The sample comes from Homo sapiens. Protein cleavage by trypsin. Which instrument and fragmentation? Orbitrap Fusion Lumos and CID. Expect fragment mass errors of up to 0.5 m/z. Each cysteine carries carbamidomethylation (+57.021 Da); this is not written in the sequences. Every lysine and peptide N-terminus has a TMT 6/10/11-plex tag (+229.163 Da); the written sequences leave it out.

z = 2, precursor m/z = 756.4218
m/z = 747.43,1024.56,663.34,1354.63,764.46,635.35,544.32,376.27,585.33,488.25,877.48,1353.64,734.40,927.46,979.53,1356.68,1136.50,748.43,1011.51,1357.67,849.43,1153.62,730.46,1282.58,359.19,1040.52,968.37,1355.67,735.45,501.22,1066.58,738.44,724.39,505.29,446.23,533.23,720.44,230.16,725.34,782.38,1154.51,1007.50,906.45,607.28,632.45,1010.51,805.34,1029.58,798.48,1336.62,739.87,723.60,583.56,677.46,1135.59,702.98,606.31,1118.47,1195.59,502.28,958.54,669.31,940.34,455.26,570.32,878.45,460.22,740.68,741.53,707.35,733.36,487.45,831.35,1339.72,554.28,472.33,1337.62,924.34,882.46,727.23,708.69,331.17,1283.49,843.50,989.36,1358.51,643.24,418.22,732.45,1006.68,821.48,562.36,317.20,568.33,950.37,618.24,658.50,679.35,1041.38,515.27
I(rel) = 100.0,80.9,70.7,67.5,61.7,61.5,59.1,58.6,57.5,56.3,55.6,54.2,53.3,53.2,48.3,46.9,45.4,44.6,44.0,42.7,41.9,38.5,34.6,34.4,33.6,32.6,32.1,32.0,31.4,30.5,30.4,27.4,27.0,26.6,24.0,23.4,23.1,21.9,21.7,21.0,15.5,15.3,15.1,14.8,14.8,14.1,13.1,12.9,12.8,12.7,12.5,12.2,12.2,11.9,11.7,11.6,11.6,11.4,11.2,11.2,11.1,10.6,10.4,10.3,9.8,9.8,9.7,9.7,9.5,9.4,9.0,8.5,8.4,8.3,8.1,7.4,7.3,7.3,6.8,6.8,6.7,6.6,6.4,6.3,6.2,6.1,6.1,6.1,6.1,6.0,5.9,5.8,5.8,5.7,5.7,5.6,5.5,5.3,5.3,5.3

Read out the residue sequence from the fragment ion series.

Since the precursor at m/z 756.4218 has charge 2+, its neutral mass is 1510.829 Da.

Series: y; read from: C-terminus; start: water plus a proton (19.018):
y1 376.27: +357.25 = K(+229.16)
y2 505.29: +129.02 = E
y3 606.31: +101.02 = T
y4 663.34: +57.03 = G
y5 764.46: +101.12 = T
y6 877.48: +113.02 = L/I
y7 1024.56: +147.08 = F
y8 1153.62: +129.06 = E
Step from the last y ion to MH+: 358.22 = E with the terminal +229.16

Start at 1.007 (a proton) and follow the b series from the N-terminus:
b1 359.19: +358.18 = E with the terminal +229.16
b2 488.25: +129.06 = E
b3 635.35: +147.10 = F
b5 849.43: +214.08 = a gap that could be D + V, or L/I + T
b6 906.45: +57.02 = G
b7 1007.50: +101.05 = T
b8 1136.50: +129.00 = E
From the final b ion to the full peptide (MH+, water subtracted): 357.33 = K(+229.16)

The peptide assignment is EEFLTGTEK, for which the calculated mass is 1510.828 Da. The steps do not tell L from I, so the letters chosen there are not shown by the ladders.

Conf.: 99%
Peak labels: 331.17: a1, 359.19: b1, 376.27: y1, 460.22: a2, 488.25: b2, 505.29: y2, 568.33: y8-H2O++, 606.31: y3, 607.28: a3, 618.24: b3-NH3, 635.35: b3, 663.34: y4, 720.44: a4, 747.43: p-H2O++, 764.46: y5, 821.48: a5, 831.35: b5-H2O, 849.43: b5, 877.48: y6, 878.45: y6 isotope, 906.45: b6, 989.36: b7-H2O, 1006.68: y7-H2O, 1007.50: b7, 1024.56: y7, 1118.47: b8-H2O, 1135.59: y8-H2O, 1136.50: b8, 1153.62: y8, 1154.51: y8 isotope